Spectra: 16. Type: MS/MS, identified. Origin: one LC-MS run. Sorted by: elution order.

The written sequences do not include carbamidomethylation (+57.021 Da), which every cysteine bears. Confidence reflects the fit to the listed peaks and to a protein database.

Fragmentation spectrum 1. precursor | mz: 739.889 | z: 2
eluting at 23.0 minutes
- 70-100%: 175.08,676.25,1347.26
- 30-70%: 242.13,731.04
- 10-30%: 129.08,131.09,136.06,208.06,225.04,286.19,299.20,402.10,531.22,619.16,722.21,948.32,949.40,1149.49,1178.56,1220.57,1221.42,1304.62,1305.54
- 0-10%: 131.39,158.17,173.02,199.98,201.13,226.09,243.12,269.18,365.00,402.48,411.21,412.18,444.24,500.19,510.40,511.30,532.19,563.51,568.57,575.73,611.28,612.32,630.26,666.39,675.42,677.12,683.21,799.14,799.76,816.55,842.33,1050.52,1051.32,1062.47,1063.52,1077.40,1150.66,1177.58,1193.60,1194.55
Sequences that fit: {"IQASGYGRDEVKR": "confident, 99%"}
PTMs: none
Formula: C62H103N21O21
Backbone bonds with an ion: 5 of 12
Source protein: Acetolactate synthase isozyme 3 small subunit (ilvH, P00894)
Precursor neutral mass: 1477.763 Da
Interpreted peaks:
mz,ion
136.06,imm(Y)
158.17,y1-17
175.08,y1
225.04,b2-17
242.13,b2
286.19,y2-17
402.10,y3 or y6(2+)
531.22,y4
532.19,y4 M+1
619.16,y11(2+)
683.21,y12(2+)
731.04,precursor-18(2+)
842.33,y7-17
948.32,b9
949.40,b9 M+1
1062.47,y9-17
1077.40,b10
1149.49,y10-17
1150.66,y10-17 M+1
1220.57,y11-17
1221.42,y11-17 M+1
1304.62,b12
1305.54,b12 M+1

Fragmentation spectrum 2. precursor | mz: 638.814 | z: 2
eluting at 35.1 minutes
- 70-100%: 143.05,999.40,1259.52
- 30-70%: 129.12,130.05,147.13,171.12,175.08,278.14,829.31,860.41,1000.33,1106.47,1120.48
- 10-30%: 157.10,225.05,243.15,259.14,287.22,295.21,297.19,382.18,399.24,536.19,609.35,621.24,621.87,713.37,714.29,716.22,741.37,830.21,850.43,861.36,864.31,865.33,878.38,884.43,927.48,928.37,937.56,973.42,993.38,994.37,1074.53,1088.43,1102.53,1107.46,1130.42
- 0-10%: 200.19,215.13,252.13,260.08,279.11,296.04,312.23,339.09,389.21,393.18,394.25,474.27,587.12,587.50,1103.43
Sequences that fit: {"AVLEERADDMK": "confident, 99%"}
PTMs: none
Formula: C52H89N15O20S
Backbone bonds with an ion: 6 of 10
Source protein: Asparagine--tRNA ligase (asnS, P58694)
Precursor neutral mass: 1275.613 Da
Interpreted peaks:
mz,ion
129.12,y1-18
143.05,a2
147.13,y1
171.12,b2
278.14,y2
393.18,y3
741.37,a7
864.31,y7
884.43,b8
993.38,y8
994.37,y8 M+1
999.40,b9
1000.33,b9 M+1
1088.43,y9-18
1102.53,a10
1106.47,y9
1107.46,y9 M+1
1130.42,b10

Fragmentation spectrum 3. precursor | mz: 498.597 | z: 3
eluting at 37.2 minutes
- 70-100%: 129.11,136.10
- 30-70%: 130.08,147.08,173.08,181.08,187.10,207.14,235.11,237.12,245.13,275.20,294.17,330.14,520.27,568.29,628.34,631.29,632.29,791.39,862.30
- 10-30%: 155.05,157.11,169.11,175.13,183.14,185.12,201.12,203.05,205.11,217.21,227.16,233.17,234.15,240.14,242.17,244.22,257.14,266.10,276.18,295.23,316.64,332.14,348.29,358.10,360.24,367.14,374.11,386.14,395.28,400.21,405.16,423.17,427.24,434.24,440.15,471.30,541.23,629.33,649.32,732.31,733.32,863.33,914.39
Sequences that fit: {"AYNRELDPM[Oxidation]IKK": "probable, 90%"}
PTMs: oxidation on M9
Formula: C65H108N18O20S
Backbone bonds with an ion: 4 of 11
Source protein: Formate acetyltransferase 1 (pflB, P09373)
Precursor neutral mass: 1492.769 Da
Interpreted peaks:
mz,ion
129.11,y1-18
136.10,imm(Y)
147.08,y1
207.14,a2
235.11,b2
257.14,y2-18
275.20,y2
316.64,y5(2+)
332.14,b3-17
374.11,b6(2+) or y6(2+)
471.30,b8-18(2+)
632.29,y5
862.30,b7
863.33,b7 M+1

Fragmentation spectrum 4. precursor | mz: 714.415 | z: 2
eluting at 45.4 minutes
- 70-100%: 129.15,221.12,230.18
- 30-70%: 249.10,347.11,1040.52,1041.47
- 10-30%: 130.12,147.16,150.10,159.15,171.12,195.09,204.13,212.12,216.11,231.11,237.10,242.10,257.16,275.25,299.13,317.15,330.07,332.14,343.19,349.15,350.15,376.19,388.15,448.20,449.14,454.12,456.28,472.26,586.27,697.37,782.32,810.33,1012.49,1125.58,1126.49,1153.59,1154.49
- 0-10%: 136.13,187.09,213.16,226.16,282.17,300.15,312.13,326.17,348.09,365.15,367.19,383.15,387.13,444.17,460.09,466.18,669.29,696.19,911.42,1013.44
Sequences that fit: {"SVREPQLTELKK": "confident, 99%"}
PTMs: none
Formula: C62H110N18O20
Backbone bonds with an ion: 9 of 11
Source protein: tRNA-modifying protein YgfZ (ygfZ, P0ADE8)
Precursor neutral mass: 1426.815 Da
Interpreted peaks:
mz,ion
129.15,y1-18
147.16,y1
159.15,a2
187.09,b2
257.16,y2-18
275.25,y2
326.17,b3-17
343.19,b3
388.15,y3
444.17,a4
472.26,b4
697.37,b6
810.33,b7
911.42,b8
1040.52,b9
1041.47,b9 M+1
1125.58,a10
1153.59,b10
1154.49,b10 M+1

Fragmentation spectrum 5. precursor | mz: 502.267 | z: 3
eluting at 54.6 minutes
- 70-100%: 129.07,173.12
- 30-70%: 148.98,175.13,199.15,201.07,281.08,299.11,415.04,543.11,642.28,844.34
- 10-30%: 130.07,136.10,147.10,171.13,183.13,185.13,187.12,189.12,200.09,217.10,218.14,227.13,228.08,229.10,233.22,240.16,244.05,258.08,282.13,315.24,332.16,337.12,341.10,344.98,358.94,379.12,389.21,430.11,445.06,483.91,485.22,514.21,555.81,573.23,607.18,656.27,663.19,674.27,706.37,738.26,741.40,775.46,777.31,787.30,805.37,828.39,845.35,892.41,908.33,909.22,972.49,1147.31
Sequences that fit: {"SISEQGKLTDDLAK": "probable, 90%"}
PTMs: none
Formula: C63H109N17O25
Backbone bonds with an ion: 5 of 13
Source protein: Protein YhgF (yhgF, P46837)
Precursor neutral mass: 1503.779 Da
Interpreted peaks:
mz,ion
129.07,y1-18
147.10,y1
173.12,a2
183.13,b2-18
201.07,b2
218.14,y2
281.08,y5(2+)
389.21,a4
775.46,y7

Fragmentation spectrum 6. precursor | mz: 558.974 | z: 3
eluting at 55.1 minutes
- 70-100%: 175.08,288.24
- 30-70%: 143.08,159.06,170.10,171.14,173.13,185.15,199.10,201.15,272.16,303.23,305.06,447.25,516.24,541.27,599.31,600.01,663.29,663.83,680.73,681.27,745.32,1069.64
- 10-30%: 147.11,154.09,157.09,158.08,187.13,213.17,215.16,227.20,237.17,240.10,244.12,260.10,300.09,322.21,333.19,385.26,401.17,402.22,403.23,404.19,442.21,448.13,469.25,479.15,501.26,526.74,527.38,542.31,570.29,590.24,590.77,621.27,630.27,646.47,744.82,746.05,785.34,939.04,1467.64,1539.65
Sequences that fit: {"WYQQLTERPAVRK": "confident, 99%"}
PTMs: none
Formula: C76H119N23O20
Backbone bonds with an ion: 10 of 12
Source protein: Glutathione S-transferase GstB (gstB, P0ACA7)
Precursor neutral mass: 1673.900 Da
Interpreted peaks:
mz,ion
147.11,y1
159.06,imm(W)
237.17,y4(2+)
303.23,y2
322.21,a2
385.26,y3-17
402.22,y3
479.15,y8(2+)
570.29,y5
599.31,y10(2+)
663.83,y11(2+)
745.32,y12(2+)
1069.64,y9

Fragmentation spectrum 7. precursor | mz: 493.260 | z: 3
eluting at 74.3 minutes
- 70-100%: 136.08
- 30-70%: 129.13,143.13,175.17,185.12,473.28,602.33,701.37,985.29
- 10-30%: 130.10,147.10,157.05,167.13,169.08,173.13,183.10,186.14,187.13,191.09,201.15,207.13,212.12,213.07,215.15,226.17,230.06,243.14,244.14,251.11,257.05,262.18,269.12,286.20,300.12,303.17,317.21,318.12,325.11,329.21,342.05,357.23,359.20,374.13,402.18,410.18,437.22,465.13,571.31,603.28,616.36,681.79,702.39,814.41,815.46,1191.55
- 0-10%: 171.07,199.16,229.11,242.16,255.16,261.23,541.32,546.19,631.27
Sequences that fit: {"AAYDNELVEAVKR": "confident, 99%"}
PTMs: none
Formula: C64H104N18O22
Backbone bonds with an ion: 8 of 12
Source protein: Probable L,D-transpeptidase YcbB (ycbB, P22525)
Precursor neutral mass: 1476.758 Da
Interpreted peaks:
mz,ion
136.08,imm(Y)
143.13,b2
157.05,y1-18
175.17,y1
286.20,y2-17
303.17,y2
402.18,y3
473.28,y4
602.33,y5
603.28,y5 M+1
701.37,y6
702.39,y6 M+1
814.41,y7
815.46,y7 M+1

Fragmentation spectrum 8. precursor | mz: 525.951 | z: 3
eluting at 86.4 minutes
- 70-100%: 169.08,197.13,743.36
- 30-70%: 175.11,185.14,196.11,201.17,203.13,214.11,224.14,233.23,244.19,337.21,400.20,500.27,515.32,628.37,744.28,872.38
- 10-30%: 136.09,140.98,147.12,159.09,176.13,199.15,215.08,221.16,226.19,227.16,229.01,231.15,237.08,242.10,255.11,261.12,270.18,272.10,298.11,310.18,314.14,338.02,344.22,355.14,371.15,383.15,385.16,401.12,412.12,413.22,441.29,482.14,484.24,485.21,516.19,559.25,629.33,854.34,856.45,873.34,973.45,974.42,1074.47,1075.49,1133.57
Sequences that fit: {"QILFTTEDIDRPK": "confident, 99%"}
PTMs: none
Formula: C70H114N18O23
Backbone bonds with an ion: 11 of 12
Source protein: Sulfur carrier protein ThiS adenylyltransferase (thiF, P30138)
Precursor neutral mass: 1574.831 Da
Interpreted peaks:
mz,ion
147.12,y1
214.11,a2
224.14,b2-18
242.10,b2
244.19,y2
337.21,b3-18
355.14,b3
400.20,y3
484.24,b4-18
515.32,y4
516.19,y4 M+1
628.37,y5
629.33,y5 M+1
743.36,y6
744.28,y6 M+1
872.38,y7
873.34,y7 M+1
973.45,y8
1074.47,y9

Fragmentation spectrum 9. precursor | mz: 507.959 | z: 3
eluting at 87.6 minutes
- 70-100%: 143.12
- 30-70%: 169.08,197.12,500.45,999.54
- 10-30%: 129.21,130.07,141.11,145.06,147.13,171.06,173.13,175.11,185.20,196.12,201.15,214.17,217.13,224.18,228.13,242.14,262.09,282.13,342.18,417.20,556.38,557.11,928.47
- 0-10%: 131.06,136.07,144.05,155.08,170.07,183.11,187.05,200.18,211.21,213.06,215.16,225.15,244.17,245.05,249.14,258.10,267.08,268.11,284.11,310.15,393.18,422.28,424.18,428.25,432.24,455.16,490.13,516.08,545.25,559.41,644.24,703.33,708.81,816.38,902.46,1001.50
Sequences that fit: {"QLPALPDELKAQAK": "confident, 99%"}
PTMs: none
Formula: C68H116N18O21
Backbone bonds with an ion: 7 of 13
Source protein: Sulfur acceptor protein CsdE (csdE, P0AGF3)
Precursor neutral mass: 1520.855 Da
Interpreted peaks:
mz,ion
130.07,y1-17
147.13,y1
201.15,y2-17
214.17,a2
224.18,b2-18
242.14,b2
393.18,b4-17
417.20,y4
500.45,y9(2+)
545.25,y5
557.11,y10(2+)
902.46,y8
999.54,y9

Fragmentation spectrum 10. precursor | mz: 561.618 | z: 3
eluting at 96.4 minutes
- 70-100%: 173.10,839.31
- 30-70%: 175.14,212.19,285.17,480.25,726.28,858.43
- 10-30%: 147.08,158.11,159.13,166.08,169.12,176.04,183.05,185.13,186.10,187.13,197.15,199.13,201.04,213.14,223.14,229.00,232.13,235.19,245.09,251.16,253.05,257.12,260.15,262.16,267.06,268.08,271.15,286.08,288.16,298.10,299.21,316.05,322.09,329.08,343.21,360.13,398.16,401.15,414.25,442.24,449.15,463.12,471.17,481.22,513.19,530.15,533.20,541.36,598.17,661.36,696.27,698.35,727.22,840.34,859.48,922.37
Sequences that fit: {"RVSVVGQFNYWDGR": "confident, 99%"}
PTMs: none
Formula: C76H111N23O21
Backbone bonds with an ion: 7 of 13
Source protein: 1,4-alpha-glucan branching enzyme GlgB (glgB, Q8X6X6)
Precursor neutral mass: 1681.832 Da
Interpreted peaks:
mz,ion
158.11,y1-17
175.14,y1
232.13,y2
271.15,b5(2+)
343.21,b3
414.25,a4
442.24,b4
533.20,y4
541.36,b5
696.27,y5
726.28,b12(2+) or b7

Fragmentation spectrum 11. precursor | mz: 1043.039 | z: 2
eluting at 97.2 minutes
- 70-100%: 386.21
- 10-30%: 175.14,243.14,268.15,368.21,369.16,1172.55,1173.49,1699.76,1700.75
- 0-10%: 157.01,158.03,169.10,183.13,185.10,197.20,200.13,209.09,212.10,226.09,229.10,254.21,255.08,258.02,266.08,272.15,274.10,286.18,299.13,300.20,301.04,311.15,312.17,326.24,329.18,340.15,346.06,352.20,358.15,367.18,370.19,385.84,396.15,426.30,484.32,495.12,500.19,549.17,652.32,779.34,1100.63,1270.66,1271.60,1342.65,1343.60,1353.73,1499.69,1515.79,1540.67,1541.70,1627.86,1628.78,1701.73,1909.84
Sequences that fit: {"NKDGIPAVVERLEYDPNR": "probable, 90%"}
PTMs: none
Formula: C90H145N27O30
Backbone bonds with an ion: 5 of 17
Source protein: Large ribosomal subunit protein uL2 (rplB, P60424)
Precursor neutral mass: 2084.063 Da
Interpreted peaks:
mz,ion
157.01,y1-18
175.14,y1
226.09,b2-17
243.14,b2
272.15,y2-17
340.15,b3-18
358.15,b3
368.21,y3-18
369.16,y3-17
370.19,y3-17 M+1
386.21,y3
484.32,y4-17
500.19,a5
779.34,y13(2+)
1540.67,y13-17
1541.70,y13-17 M+1
1699.76,b15
1700.75,b15 M+1

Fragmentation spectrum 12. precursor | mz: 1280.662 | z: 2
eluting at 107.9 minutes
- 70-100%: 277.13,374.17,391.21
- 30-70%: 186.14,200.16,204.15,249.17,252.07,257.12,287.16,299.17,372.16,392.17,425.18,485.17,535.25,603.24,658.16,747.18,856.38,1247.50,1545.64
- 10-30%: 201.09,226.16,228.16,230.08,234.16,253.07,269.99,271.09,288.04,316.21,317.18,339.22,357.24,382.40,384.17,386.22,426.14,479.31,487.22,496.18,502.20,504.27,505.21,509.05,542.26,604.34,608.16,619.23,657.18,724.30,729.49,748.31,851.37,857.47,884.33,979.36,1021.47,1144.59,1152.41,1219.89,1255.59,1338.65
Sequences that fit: {"LYNLKDHNEQVSFAQAVTQGLGK": "confident, 99%"}
PTMs: none
Formula: C113H178N32O36
Backbone bonds with an ion: 10 of 22
Source protein: Threonine synthase (thrC, P00934)
Precursor neutral mass: 2559.309 Da
Interpreted peaks:
mz,ion
186.14,y2-18
204.15,y2
249.17,a2
277.13,b2
299.17,y3-18
317.18,y3
357.24,y4-17
374.17,y4
391.21,b3
485.17,y5-17
487.22,b4-17
502.20,y5
504.27,b4
603.24,y6
856.38,a7
884.33,b7
1255.59,b10

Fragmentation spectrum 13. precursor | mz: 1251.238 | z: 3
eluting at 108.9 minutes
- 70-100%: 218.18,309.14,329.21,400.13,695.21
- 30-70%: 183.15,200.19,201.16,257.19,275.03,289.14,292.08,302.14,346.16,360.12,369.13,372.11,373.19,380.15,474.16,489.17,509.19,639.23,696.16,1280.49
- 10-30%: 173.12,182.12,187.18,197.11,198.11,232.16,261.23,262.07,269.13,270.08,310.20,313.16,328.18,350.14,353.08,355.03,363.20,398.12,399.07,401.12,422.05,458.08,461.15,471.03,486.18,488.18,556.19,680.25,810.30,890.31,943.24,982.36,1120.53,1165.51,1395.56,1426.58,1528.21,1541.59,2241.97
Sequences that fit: {"EAGCAQLFNCPVTAIRHDDDGVTIETADGEYQAK": "probable, 90%"}
PTMs: only the fixed ones
Formula: C157H243N45O58S2
Backbone bonds with an ion: 9 of 33
Source protein: N-methyl-L-tryptophan oxidase (solA, P58523)
Precursor neutral mass: 3750.692 Da
Interpreted peaks:
mz,ion
173.12,a2
183.15,b2-18
200.19,y2-18
218.18,y2
309.14,b6(2+)
328.18,y3-18
346.16,y3
400.13,b4-18
401.12,b4-18 M+1
461.15,a5
471.03,b5-18
489.17,b5
509.19,y4
556.19,y10(2+)
695.21,y6
696.16,y6 M+1
810.30,y7
982.36,y9 or y18(2+)
1165.51,y31(3+)

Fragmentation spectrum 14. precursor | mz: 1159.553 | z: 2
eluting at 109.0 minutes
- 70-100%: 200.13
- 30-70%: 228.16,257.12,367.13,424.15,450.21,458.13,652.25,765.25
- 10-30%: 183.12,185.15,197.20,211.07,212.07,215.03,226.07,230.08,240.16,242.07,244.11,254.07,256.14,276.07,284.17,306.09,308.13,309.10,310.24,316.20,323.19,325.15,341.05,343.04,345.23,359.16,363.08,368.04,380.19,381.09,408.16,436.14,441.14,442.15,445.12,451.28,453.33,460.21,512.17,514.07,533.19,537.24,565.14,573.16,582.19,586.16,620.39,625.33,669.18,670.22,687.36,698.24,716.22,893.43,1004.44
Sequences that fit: {"NLDDKTIASFQQQLSDM[Oxidation]GYK": "probable, 90%"}
PTMs: oxidation on M17
Formula: C99H156N26O36S
Backbone bonds with an ion: 9 of 19
Source protein: Isocitrate lyase (aceA, P0A9G6)
Precursor neutral mass: 2317.091 Da
Interpreted peaks:
mz,ion
200.13,a2
211.07,b2-17
228.16,b2
310.24,y2
325.15,b3-18
343.04,b3
367.13,y3
441.14,b4-17
458.13,b4
514.07,y4
586.16,b5
669.18,b6-18
670.22,b6-17
687.36,b6
698.24,y6-18
716.22,y6

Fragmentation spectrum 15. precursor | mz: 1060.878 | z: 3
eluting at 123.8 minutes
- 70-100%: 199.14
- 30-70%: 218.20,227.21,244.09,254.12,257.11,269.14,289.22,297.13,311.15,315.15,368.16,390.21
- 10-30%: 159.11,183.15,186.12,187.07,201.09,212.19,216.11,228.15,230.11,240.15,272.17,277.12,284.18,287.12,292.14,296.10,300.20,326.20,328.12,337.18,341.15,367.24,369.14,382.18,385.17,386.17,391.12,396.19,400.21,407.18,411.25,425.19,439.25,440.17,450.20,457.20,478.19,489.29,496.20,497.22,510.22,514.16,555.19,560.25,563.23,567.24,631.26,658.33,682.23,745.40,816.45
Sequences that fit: {"LLGTQYISKQEYDQALADAQQANAAVTAAK": "probable, 90%"}
PTMs: none
Formula: C138H222N38O48
Backbone bonds with an ion: 10 of 29
Source protein: Multidrug efflux pump subunit AcrA (acrA, P0AE07)
Precursor neutral mass: 3179.612 Da
Interpreted peaks:
mz,ion
199.14,a2
201.09,y2-17
218.20,y2
227.21,b2
272.17,y3-17
284.18,b3
289.22,y3
367.24,b4-18
385.17,b4
390.21,y4
391.12,y4 M+1
489.29,y5
560.25,y6
631.26,y7 or b11(2+)
658.33,b6-18
745.40,y8
816.45,y9

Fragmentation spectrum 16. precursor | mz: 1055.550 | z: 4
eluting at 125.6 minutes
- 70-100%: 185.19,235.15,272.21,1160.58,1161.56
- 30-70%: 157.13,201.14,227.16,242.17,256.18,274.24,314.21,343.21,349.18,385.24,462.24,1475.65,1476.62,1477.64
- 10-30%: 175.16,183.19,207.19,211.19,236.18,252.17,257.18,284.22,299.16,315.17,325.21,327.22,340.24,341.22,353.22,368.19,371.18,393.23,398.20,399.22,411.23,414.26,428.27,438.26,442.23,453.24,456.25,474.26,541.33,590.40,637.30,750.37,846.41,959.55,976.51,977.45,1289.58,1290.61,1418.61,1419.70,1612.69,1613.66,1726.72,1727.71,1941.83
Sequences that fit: {"IAEAAVVGIPHNIKGQAIYAYVTLNHGEEPSPELYAEVR": "probable, 90%"}
PTMs: none
Formula: C191H296N50O58
Backbone bonds with an ion: 15 of 38
Source protein: Acetyl-coenzyme A synthetase (acs, Q8X5T5)
Precursor neutral mass: 4218.171 Da
Interpreted peaks:
mz,ion
157.13,a2 or y1-18
175.16,y1
185.19,b2
256.18,y2-18
274.24,y2
314.21,b3
368.19,b4-17
385.24,b4
428.27,a5
438.26,b5-18
456.25,b5
474.26,y4
637.30,y5
750.37,y6
959.55,y8-17
976.51,y8
977.45,y8 M+1
1160.58,y10
1161.56,y10 M+1
1289.58,y11
1290.61,y11 M+1
1418.61,y12
1419.70,y12 M+1
1475.65,y13
1476.62,y13 M+1
1612.69,y14
1613.66,y14 M+1
1726.72,y15 or b33-18(2+)

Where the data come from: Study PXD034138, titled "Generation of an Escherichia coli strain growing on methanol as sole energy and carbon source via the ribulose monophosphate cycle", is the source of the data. The sample analysed here came from Escherichia coli. Experimental condition: material: cells. Protease used: trypsin. Analysis was carried out on Orbitrap Fusion Lumos. MS2 resolution: low (0.5 m/z tolerance).